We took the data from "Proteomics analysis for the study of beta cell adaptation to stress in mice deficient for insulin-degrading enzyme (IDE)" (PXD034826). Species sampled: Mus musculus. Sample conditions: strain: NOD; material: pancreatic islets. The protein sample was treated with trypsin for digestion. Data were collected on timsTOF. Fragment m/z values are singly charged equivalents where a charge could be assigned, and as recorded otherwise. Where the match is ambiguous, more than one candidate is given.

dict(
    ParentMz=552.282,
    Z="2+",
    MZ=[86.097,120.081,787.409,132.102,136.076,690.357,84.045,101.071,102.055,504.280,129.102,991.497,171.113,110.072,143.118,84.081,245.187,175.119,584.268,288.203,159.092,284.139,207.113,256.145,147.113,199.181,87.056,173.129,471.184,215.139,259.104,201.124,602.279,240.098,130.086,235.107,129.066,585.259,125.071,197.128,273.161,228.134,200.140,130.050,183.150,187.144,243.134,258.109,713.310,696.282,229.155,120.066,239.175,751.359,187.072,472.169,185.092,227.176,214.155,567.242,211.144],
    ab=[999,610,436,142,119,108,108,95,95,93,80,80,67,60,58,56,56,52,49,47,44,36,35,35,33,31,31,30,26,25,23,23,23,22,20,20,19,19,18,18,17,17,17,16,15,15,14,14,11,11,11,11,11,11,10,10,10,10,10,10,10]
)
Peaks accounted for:
E-18 immonium: 84.045
L/I immonium: 86.097
N immonium: 87.056
Q immonium: 101.071
a1: 102.055
y1: 132.102
y2-18: 227.176
y2: 245.187
internal-SGN: 259.104
b5-18: 471.184
b5-17: 472.169
b6-18: 584.268
b6-17: 585.259
b6: 602.279
b7-18: 713.310
Call: ETSGNLEQLL
Match confidence: likely
Observed mass: 1102.549 Da